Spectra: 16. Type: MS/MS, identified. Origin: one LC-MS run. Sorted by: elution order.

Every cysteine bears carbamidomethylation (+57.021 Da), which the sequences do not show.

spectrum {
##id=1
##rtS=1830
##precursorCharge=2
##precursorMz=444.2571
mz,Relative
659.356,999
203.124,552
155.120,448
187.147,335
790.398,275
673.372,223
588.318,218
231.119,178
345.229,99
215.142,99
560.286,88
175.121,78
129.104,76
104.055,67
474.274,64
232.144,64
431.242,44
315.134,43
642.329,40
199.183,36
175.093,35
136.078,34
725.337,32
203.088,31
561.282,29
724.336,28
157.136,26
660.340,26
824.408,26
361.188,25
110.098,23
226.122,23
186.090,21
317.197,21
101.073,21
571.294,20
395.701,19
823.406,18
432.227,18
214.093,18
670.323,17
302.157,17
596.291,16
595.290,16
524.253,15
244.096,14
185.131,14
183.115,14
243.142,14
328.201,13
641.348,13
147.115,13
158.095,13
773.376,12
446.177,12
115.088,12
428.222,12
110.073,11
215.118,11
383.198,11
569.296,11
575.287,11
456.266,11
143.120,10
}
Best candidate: TIIENAAR 98%
Modifications: none | Monoisotopic mass: 886.4872 Da | Explained intensity: 19% | Bond coverage: 5 of 7
Explained peaks: 175.121 -> y1; 317.197 -> y3; 431.242 -> y4; 560.286 -> y5; 673.372 -> y6; 215.142 -> b2; 158.095 -> y1-NH3; 187.147 -> a2
Probably co-isolated: VMANEIGR/2 at m/z 445.24, with 231.119 -> b2; 232.144 -> y2; 302.157 -> b3; 345.229 -> y3; 474.274 -> y4; 588.318 -> y5; 659.356 -> y6; 790.398 -> y7

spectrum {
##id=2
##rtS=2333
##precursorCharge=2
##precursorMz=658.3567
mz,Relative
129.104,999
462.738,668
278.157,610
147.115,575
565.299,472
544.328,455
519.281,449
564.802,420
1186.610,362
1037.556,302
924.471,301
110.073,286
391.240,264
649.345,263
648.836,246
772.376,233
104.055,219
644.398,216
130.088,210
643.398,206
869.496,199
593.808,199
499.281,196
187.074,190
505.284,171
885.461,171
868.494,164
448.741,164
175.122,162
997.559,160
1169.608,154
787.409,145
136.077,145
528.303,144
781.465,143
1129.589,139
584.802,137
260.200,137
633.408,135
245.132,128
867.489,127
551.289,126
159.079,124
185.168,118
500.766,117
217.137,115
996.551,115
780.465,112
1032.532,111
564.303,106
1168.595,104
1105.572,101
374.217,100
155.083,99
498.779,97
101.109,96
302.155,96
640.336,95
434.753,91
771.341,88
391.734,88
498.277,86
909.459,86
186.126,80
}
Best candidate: KGPFIDEHLMK selected as M+1 90%
Modifications: none | Monoisotopic mass: 1313.6802 Da | Explained intensity: 61% | Bond coverage: 9 of 10
Explained peaks: 147.115 -> y1; 278.157 -> y2; 391.240 -> y3; 528.303 -> y4; 772.376 -> y6; 885.461 -> y7; 1032.532 -> y8; 1129.589 -> y9; 565.299 -> y9^2; 1186.610 -> y10; 593.808 -> y10^2; 186.126 -> b2; 787.409 -> b7; 924.471 -> b8; 462.738 -> b8^2; 1037.556 -> b9; 519.281 -> b9^2; 1168.595 -> b10; 584.802 -> b10^2; 129.104 -> y1-H2O; 130.088 -> y1-NH3; 374.217 -> y3-NH3; 101.109 -> a1; 649.345 -> p-NH3^2; 155.083 -> int(GP); 217.137 -> int(PF-CO); 245.132 -> int(PF); 302.155 -> int(GPF); 104.055 -> immonium M; 110.073 -> immonium H; 1169.608 -> b10 iso1

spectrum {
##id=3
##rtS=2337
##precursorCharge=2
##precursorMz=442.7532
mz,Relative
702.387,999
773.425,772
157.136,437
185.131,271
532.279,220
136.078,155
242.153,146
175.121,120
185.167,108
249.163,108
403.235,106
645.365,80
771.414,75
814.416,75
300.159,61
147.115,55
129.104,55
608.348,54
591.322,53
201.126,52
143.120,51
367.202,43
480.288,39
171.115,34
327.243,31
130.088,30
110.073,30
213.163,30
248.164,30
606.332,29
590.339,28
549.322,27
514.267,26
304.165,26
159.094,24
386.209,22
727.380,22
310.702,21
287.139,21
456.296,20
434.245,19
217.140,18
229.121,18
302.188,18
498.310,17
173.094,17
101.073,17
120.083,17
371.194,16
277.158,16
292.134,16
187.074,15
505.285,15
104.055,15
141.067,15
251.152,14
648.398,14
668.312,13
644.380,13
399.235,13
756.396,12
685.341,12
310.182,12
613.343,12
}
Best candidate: LYQIGYK 90%
Modifications: none | Monoisotopic mass: 883.4804 Da | Explained intensity: 15% | Bond coverage: 6 of 6
Explained peaks: 147.115 -> y1; 310.182 -> y2; 367.202 -> y3; 480.288 -> y4; 608.348 -> y5; 771.414 -> y6; 386.209 -> y6^2; 277.158 -> b2; 129.104 -> y1-H2O; 130.088 -> y1-NH3; 591.322 -> y5-NH3; 249.163 -> a2; 434.245 -> p-NH3^2; 101.073 -> immonium Q; 136.078 -> immonium Y
Probably co-isolated: VLADISNDTHLK/3 at m/z 442.58, with 213.163 -> b2; 498.310 -> y4; 613.343 -> y5; 727.380 -> y6; 814.416 -> y7

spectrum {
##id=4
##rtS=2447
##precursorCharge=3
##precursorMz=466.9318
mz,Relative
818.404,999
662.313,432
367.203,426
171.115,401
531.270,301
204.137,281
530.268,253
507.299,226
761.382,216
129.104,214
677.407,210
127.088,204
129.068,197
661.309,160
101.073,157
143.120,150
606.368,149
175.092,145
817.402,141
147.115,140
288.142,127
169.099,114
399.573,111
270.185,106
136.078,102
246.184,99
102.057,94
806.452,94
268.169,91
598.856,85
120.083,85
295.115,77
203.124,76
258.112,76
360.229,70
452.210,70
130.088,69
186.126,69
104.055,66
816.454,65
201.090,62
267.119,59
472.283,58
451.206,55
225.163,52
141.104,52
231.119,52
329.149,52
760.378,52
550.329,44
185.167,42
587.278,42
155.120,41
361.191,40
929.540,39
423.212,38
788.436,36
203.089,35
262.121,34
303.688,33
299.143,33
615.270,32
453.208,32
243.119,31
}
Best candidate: AMPAVLSEKPEVK 90%
Modifications: none | Monoisotopic mass: 1397.7588 Da | Explained intensity: 15% | Bond coverage: 7 of 12
Explained peaks: 147.115 -> y1; 246.184 -> y2; 472.283 -> y4; 816.454 -> y7; 929.540 -> y8; 550.329 -> y10^2; 598.856 -> y11^2; 399.573 -> y11^3; 203.089 -> b2; 129.104 -> y1-H2O; 130.088 -> y1-NH3; 175.092 -> a2; 102.057 -> immonium E; 104.055 -> immonium M
Probably co-isolated: IGVMYYGK/2 at m/z 465.75, with 171.115 -> b2; 204.137 -> y2; 270.185 -> b3; 367.203 -> y3; 530.268 -> y4; 661.309 -> y5; 760.378 -> y6; 817.402 -> y7

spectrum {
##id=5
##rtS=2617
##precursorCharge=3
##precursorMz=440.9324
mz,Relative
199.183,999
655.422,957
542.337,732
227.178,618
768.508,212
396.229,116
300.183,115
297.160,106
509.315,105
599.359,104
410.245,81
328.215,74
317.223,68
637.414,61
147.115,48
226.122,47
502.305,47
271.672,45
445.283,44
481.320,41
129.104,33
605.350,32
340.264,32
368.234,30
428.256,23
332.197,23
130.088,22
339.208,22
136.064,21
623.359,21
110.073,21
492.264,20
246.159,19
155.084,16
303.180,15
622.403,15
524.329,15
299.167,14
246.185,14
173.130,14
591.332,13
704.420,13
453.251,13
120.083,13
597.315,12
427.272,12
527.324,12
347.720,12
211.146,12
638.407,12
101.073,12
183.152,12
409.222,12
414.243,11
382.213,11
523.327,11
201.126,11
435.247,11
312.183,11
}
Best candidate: LGTHLTVPGINAK 90%
Modifications: none | Monoisotopic mass: 1319.7561 Da | Explained intensity: 13% | Bond coverage: 7 of 12
Explained peaks: 147.115 -> y1; 332.197 -> y3; 445.283 -> y4; 502.305 -> y5; 599.359 -> y6; 300.183 -> y6^2; 409.222 -> b4; 623.359 -> b6; 312.183 -> b6^2; 410.245 -> b8^2; 129.104 -> y1-H2O; 130.088 -> y1-NH3; 201.126 -> y2-NH3; 427.272 -> y4-H2O; 428.256 -> y4-NH3; 605.350 -> b6-H2O; 303.180 -> b6-H2O^2; 704.420 -> b7-H2O; 110.073 -> immonium H
Probably co-isolated: IILPQAVK/2 at m/z 441.30, with 227.178 -> b2; 246.185 -> y2; 317.223 -> y3; 340.264 -> b3; 542.337 -> y5; 655.422 -> y6; 768.508 -> y7

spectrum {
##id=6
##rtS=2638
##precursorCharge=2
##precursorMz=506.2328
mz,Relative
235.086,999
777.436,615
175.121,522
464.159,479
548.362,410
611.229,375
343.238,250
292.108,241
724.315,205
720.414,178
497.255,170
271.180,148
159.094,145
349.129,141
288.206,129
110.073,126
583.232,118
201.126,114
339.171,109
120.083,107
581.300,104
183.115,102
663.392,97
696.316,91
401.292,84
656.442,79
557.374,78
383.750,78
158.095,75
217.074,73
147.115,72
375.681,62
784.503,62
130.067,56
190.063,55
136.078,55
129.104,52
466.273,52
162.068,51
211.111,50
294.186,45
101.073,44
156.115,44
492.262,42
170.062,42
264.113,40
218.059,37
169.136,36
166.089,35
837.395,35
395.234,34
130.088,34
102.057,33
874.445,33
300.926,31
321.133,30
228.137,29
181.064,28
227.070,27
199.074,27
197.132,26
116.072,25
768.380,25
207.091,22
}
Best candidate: EDWDATFK 90%
Modifications: none | Monoisotopic mass: 1010.4345 Da | Explained intensity: 10% | Bond coverage: 5 of 7
Explained peaks: 147.115 -> y1; 294.186 -> y2; 395.234 -> y3; 466.273 -> y4; 581.300 -> y5; 129.104 -> y1-H2O; 130.088 -> y1-NH3; 375.681 -> y6-NH3^2; 227.070 -> b2-H2O; 102.057 -> a1; 120.083 -> immonium F; 159.094 -> immonium W
Probably co-isolated: EVQVTIPVK/2 at m/z 506.81, with 343.238 -> y3; 557.374 -> y5; 656.442 -> y6; 784.503 -> y7

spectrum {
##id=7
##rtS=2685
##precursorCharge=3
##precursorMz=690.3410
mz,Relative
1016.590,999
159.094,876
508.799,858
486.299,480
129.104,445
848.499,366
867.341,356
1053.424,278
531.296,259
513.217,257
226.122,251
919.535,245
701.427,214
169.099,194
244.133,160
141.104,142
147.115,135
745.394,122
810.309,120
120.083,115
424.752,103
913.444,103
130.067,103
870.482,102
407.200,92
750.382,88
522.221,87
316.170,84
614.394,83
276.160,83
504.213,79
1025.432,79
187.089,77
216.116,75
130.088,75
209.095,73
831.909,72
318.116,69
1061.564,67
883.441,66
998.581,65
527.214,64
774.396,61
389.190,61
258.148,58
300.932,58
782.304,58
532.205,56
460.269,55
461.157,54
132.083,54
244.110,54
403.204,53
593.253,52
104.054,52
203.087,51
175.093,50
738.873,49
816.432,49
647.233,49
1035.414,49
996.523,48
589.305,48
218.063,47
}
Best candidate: DKYDAGCGWPAFSKPIEK 99%
Modifications: only the fixed ones | Monoisotopic mass: 2067.9724 Da | Explained intensity: 84% | Bond coverage: 14 of 17
Explained peaks: 147.115 -> y1; 276.160 -> y2; 486.299 -> y4; 614.394 -> y5; 701.427 -> y6; 848.499 -> y7; 424.752 -> y7^2; 919.535 -> y8; 460.269 -> y8^2; 1016.590 -> y9; 508.799 -> y9^2; 738.873 -> y13^2; 774.396 -> y14^2; 831.909 -> y15^2; 913.444 -> y16^2; 244.133 -> b2; 407.200 -> b3; 522.221 -> b4; 810.309 -> b7; 867.341 -> b8; 1053.424 -> b9; 527.214 -> b9^2; 129.104 -> y1-H2O; 130.088 -> y1-NH3; 258.148 -> y2-H2O; 130.067 -> y2-NH3^2; 998.581 -> y9-H2O; 226.122 -> b2-H2O; 389.190 -> b3-H2O; 504.213 -> b4-H2O; 1035.414 -> b9-H2O; 1025.432 -> a9; 141.104 -> int(PA-CO); 169.099 -> int(PA); 216.116 -> int(GW-CO); 218.063 -> int(GC); 244.110 -> int(GW); 316.170 -> int(PAF); 403.204 -> int(PAFS); 531.296 -> int(PAFSK); 120.083 -> immonium F; 159.094 -> immonium W
Probably co-isolated: RPNTDELGLEQAGVEVGER/3 at m/z 690.36, with 589.305 -> y5; 745.394 -> y7; 816.432 -> y8; 883.441 -> b8; 996.523 -> b9

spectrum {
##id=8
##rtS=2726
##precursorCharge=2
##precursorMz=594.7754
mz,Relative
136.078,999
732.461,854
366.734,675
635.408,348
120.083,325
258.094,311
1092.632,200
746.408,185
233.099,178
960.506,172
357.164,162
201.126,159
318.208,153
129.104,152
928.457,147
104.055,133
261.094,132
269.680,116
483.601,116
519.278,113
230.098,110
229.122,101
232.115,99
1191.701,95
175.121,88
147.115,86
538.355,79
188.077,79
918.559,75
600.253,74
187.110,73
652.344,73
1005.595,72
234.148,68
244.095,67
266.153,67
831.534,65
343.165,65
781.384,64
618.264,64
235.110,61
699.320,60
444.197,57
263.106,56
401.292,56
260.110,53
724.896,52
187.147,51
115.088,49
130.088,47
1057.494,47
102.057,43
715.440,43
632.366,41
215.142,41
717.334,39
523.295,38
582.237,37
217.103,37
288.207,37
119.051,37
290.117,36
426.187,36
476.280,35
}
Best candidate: MEFEEFTQK 90%
Modifications: none | Monoisotopic mass: 1187.5169 Da | Explained intensity: 18% | Bond coverage: 6 of 8
Explained peaks: 147.115 -> y1; 523.295 -> y4; 652.344 -> y5; 781.384 -> y6; 928.457 -> y7; 1057.494 -> y8; 261.094 -> b2; 129.104 -> y1-H2O; 130.088 -> y1-NH3; 233.099 -> a2; 102.057 -> immonium E; 104.055 -> immonium M; 120.083 -> immonium F
Probably co-isolated: GDYPCVSSSVPPHLLR/3 at m/z 595.31, with 175.121 -> y1; 288.207 -> y2; 401.292 -> y3; 538.355 -> y4; 635.408 -> y5; 732.461 -> y6; 831.534 -> y7; 918.559 -> y8; 1005.595 -> y9; 1092.632 -> y10; 1191.701 -> y11

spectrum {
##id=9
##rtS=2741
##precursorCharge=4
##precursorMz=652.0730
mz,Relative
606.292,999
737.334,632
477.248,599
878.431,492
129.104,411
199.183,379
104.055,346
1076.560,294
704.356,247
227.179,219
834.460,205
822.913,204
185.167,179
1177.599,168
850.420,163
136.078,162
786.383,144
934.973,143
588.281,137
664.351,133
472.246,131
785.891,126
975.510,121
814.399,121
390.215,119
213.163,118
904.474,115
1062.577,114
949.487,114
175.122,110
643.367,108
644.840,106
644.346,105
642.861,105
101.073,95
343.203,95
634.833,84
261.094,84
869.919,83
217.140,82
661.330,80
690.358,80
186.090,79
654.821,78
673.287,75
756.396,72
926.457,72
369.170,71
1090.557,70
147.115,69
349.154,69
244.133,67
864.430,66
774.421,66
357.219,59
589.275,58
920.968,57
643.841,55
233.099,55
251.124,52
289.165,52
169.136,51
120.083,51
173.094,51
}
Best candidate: DEKGENIQLSHGVYGQLMESTNR 99%
Modifications: none | Monoisotopic mass: 2604.2238 Da | Explained intensity: 52% | Bond coverage: 12 of 22
Explained peaks: 175.122 -> y1; 289.165 -> y2; 390.215 -> y3; 477.248 -> y4; 606.292 -> y5; 737.334 -> y6; 369.170 -> y6^2; 850.420 -> y7; 673.287 -> b6; 654.821 -> b12^2; 704.356 -> b13^2; 785.891 -> b14^2; 814.399 -> b15^2; 878.431 -> b16^2; 934.973 -> b17^2; 588.281 -> y5-H2O; 869.919 -> b16-NH3^2; 926.457 -> b17-NH3^2; 186.090 -> int(GQ); 233.099 -> int(ME-CO); 261.094 -> int(ME); 349.154 -> int(YGQ); 101.073 -> immonium Q; 104.055 -> immonium M; 136.078 -> immonium Y

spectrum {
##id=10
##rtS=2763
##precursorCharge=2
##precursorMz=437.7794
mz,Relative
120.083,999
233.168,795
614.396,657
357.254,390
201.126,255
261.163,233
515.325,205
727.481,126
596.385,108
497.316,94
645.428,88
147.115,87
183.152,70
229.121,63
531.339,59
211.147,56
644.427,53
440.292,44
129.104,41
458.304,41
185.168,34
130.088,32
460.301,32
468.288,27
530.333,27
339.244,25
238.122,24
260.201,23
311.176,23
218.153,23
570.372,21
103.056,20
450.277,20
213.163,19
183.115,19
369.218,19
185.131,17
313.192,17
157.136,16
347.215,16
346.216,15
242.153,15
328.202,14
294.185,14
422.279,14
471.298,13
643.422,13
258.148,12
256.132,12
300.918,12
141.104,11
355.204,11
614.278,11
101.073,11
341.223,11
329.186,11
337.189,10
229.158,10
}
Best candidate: FLVGTPIK 99%
Modifications: none | Monoisotopic mass: 873.5324 Da | Explained intensity: 81% | Bond coverage: 7 of 7
Explained peaks: 147.115 -> y1; 260.201 -> y2; 357.254 -> y3; 458.304 -> y4; 515.325 -> y5; 614.396 -> y6; 727.481 -> y7; 261.163 -> b2; 129.104 -> y1-H2O; 130.088 -> y1-NH3; 339.244 -> y3-H2O; 440.292 -> y4-H2O; 497.316 -> y5-H2O; 596.385 -> y6-H2O; 233.168 -> a2; 183.152 -> int(PI-CO); 185.168 -> int(LV-CO); 211.147 -> int(PI); 213.163 -> int(LV); 238.122 -> int(GTP-H2O); 256.132 -> int(GTP); 258.148 -> int(VGT); 355.204 -> int(VGTP); 369.218 -> int(GTPI); 120.083 -> immonium F

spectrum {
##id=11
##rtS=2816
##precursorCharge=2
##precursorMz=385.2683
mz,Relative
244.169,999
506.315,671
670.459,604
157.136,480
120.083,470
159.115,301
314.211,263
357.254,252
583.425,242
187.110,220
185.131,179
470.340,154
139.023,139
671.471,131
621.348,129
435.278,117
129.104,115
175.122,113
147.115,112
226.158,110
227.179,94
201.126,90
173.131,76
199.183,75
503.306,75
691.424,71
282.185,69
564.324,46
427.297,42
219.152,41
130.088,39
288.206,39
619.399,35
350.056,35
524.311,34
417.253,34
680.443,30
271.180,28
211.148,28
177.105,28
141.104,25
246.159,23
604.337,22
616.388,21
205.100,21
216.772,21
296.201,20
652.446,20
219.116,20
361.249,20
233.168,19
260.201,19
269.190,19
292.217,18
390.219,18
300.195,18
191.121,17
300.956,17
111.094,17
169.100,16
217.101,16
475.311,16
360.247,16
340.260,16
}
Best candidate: VSLILPK 99%
Modifications: none | Monoisotopic mass: 768.5109 Da | Explained intensity: 55% | Bond coverage: 6 of 6
Explained peaks: 147.115 -> y1; 244.169 -> y2; 357.254 -> y3; 470.340 -> y4; 583.425 -> y5; 292.217 -> y5^2; 670.459 -> y6; 187.110 -> b2; 300.195 -> b3; 129.104 -> y1-H2O; 130.088 -> y1-NH3; 226.158 -> y2-H2O; 652.446 -> y6-H2O; 169.100 -> b2-H2O; 282.185 -> b3-H2O; 159.115 -> a2; 173.131 -> int(SL-CO); 199.183 -> int(LI-CO); 201.126 -> int(SL); 211.148 -> int(LP); 227.179 -> int(LI); 296.201 -> int(SLI-H2O); 314.211 -> int(SLI); 427.297 -> int(SLIL)

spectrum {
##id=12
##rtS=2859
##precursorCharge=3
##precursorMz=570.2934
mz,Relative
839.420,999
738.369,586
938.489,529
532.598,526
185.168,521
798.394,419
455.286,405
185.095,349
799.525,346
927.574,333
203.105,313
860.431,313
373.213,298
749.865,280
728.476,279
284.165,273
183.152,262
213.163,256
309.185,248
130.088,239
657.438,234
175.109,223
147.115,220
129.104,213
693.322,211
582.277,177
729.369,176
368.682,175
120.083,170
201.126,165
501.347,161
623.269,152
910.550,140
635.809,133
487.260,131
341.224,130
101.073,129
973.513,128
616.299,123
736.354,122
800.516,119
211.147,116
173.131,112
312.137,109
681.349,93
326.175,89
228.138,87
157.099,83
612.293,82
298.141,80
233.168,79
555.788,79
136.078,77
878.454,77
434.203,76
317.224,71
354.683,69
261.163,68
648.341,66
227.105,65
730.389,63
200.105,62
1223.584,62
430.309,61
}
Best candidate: LPLDCHLMIENPEK 99%
Modifications: only the fixed ones | Monoisotopic mass: 1707.8324 Da | Explained intensity: 32% | Bond coverage: 11 of 13
Explained peaks: 147.115 -> y1; 373.213 -> y3; 487.260 -> y4; 616.299 -> y5; 860.431 -> y7; 973.513 -> y8; 555.788 -> y9^2; 635.809 -> y10^2; 693.322 -> y11^2; 749.865 -> y12^2; 798.394 -> y13^2; 532.598 -> y13^3; 211.147 -> b2; 736.354 -> b6; 368.682 -> b6^2; 129.104 -> y1-H2O; 130.088 -> y1-NH3; 183.152 -> a2; 326.175 -> int(PLD); 623.269 -> int(PLDCH)

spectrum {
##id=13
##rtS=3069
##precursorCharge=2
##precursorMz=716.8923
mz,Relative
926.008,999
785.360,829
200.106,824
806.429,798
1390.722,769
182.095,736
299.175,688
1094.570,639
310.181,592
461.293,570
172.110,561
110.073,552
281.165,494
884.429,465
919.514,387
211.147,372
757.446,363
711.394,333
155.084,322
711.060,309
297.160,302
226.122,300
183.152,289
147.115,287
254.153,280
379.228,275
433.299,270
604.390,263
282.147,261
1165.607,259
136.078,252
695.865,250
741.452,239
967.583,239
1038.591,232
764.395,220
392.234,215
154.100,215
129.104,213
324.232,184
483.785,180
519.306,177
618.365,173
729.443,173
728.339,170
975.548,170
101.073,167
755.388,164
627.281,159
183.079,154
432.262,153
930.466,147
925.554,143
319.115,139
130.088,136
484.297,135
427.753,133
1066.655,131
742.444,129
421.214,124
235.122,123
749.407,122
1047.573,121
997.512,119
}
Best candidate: ASLNQLGMSVGSLR 90%
Modifications: none | Monoisotopic mass: 1431.7504 Da | Explained intensity: 11% | Bond coverage: 6 of 13
Explained peaks: 432.262 -> y4; 618.365 -> y6; 749.407 -> y7; 806.429 -> y8; 919.514 -> y9; 1047.573 -> y10; 254.153 -> b3-H2O; 101.073 -> immonium Q

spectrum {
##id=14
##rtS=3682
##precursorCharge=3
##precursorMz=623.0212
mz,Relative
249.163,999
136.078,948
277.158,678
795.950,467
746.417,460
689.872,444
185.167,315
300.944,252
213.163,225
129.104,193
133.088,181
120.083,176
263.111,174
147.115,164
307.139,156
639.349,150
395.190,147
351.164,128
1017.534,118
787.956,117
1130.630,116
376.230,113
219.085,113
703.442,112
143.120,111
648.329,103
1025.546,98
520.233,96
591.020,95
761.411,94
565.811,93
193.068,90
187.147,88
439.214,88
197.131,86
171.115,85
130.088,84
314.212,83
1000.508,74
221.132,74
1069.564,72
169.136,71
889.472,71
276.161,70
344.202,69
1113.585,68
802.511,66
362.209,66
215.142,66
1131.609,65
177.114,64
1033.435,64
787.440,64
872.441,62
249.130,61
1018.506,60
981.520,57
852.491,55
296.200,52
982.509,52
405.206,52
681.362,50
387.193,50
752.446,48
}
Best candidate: YLVLTFLQQLKDEEK 99%
Modifications: none | Monoisotopic mass: 1866.0139 Da | Explained intensity: 73% | Bond coverage: 14 of 14
Explained peaks: 147.115 -> y1; 276.161 -> y2; 405.206 -> y3; 520.233 -> y4; 648.329 -> y5; 761.411 -> y6; 889.472 -> y7; 1017.534 -> y8; 1130.630 -> y9; 565.811 -> y9^2; 639.349 -> y10^2; 689.872 -> y11^2; 746.417 -> y12^2; 795.950 -> y13^2; 852.491 -> y14^2; 277.158 -> b2; 376.230 -> b3; 129.104 -> y1-H2O; 130.088 -> y1-NH3; 387.193 -> y3-H2O; 872.441 -> y7-NH3; 1000.508 -> y8-NH3; 1113.585 -> y9-NH3; 681.362 -> y11-NH3^2; 787.440 -> b13-H2O^2; 249.163 -> a2; 185.167 -> int(LV-CO); 187.147 -> int(LT-CO); 197.131 -> int(LT-H2O); 213.163 -> int(LV); 215.142 -> int(LT); 296.200 -> int(VLT-H2O); 314.212 -> int(VLT); 344.202 -> int(LTF-H2O); 362.209 -> int(LTF); 120.083 -> immonium F; 136.078 -> immonium Y

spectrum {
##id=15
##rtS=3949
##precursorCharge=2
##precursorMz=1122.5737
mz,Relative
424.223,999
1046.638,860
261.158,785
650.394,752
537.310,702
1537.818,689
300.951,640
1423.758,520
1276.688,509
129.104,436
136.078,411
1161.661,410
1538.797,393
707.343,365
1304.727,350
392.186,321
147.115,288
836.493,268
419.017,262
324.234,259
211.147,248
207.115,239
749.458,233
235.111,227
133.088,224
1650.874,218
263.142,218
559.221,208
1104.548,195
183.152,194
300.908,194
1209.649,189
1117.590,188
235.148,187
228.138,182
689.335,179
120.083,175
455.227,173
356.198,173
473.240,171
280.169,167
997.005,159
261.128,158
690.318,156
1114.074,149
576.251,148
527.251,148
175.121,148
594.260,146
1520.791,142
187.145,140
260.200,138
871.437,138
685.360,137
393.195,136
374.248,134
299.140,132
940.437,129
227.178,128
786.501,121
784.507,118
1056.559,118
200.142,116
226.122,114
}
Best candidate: AYSGTNLNFDDPLSVLLYNK 99%
Modifications: none | Monoisotopic mass: 2243.1110 Da | Explained intensity: 63% | Bond coverage: 14 of 19
Explained peaks: 147.115 -> y1; 261.158 -> y2; 424.223 -> y3; 537.310 -> y4; 650.394 -> y5; 749.458 -> y6; 836.493 -> y7; 1046.638 -> y9; 1161.661 -> y10; 1276.688 -> y11; 1423.758 -> y12; 1537.818 -> y13; 1650.874 -> y14; 235.111 -> b2; 594.260 -> b6; 707.343 -> b7; 129.104 -> y1-H2O; 1520.791 -> y13-NH3; 997.005 -> y18-NH3^2; 576.251 -> b6-H2O; 689.335 -> b7-H2O; 690.318 -> b7-NH3; 207.115 -> a2; 1114.074 -> p-NH3^2; 183.152 -> int(PL-CO); 200.142 -> int(NL-CO); 211.147 -> int(PL); 227.178 -> int(LL); 228.138 -> int(NL); 120.083 -> immonium F; 136.078 -> immonium Y

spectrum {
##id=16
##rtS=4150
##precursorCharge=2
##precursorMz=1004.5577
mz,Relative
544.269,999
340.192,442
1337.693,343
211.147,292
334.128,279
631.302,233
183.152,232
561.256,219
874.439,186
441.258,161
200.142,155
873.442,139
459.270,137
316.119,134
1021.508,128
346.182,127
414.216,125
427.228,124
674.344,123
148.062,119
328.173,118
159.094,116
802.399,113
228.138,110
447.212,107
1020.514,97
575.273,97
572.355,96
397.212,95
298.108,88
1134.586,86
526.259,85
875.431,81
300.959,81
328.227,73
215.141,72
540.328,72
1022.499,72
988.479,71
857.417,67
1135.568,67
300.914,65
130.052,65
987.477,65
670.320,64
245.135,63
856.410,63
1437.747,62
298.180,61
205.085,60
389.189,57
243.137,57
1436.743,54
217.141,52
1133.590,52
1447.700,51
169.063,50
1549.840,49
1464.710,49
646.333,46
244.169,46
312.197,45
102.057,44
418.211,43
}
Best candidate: MITIIVPIFNSENFLEK 90%
Modifications: none | Monoisotopic mass: 2007.0751 Da | Explained intensity: 15% | Bond coverage: 5 of 16
Explained peaks: 1337.693 -> y11; 1549.840 -> y13; 245.135 -> b2; 346.182 -> b3; 459.270 -> b4; 572.355 -> b5; 328.173 -> b3-H2O; 441.258 -> b4-H2O; 217.141 -> a2; 102.057 -> immonium E

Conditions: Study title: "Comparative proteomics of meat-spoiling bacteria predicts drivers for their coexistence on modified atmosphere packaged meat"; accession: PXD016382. The sample: material: bacterial cells; medium: meat simulation medium; time: exponential growth phase. For digestion, trypsin was used. Fragmentation: HCD; instrument: Q Exactive HF-X.